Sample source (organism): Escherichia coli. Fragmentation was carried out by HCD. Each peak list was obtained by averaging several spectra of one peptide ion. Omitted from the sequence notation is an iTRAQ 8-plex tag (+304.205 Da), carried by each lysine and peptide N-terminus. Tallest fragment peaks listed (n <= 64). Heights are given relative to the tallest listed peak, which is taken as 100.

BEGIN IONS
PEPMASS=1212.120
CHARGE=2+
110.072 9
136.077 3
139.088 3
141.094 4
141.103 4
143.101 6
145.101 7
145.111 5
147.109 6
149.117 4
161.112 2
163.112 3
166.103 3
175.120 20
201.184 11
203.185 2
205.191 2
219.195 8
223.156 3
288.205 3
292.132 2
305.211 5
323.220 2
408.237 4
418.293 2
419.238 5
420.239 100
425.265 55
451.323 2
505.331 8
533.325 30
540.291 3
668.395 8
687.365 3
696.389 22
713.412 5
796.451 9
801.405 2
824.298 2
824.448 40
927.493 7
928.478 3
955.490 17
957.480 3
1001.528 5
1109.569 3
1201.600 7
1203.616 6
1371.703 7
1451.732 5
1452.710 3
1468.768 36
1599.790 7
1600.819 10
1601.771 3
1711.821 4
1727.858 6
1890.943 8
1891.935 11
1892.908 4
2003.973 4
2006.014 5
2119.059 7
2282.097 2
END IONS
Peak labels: y1 = 175.120 | y2 = 288.205 | y3 = 425.265 | y4 = 540.291 | y5 = 687.365 | y6 = 801.405 | y8 = 1001.528 | y10 = 1201.600 | y12 = 1371.703 | y13 = 1468.768 | y14 = 1599.790 | y15 = 1727.858 | y16 = 1890.943 | y17 = 2003.973 | b1 = 420.239 | b2 = 533.325 | b3 = 696.389 | b4 = 824.448 | b5 = 955.490 | b7 = 1109.569 | y3-NH3 = 408.237 | y13-NH3 = 1451.732 | b16-NH3 = 2119.059 | a2 = 505.331 | a3 = 668.395 | a4 = 796.451 | a5 = 927.493 | prec-NH3++ = 1203.616 | internal YQ = 292.132 | imm. H = 110.072 | imm. Y = 136.077 | intact tag = 305.211 | y14 isotope = 1600.819 | y16 isotope = 1891.935 | y16 2nd isotope = 1892.908
Candidate: DIYQMPGIAETVNFDHIR
Probability correct: 0.99
Next best: none
Modifications: only the fixed ones | Elemental formula: C101[13C]7H167N28[15N]O32S | Theoretical neutral mass: 2422.2258 Da | Matched intensity: 81% | Species: Escherichia coli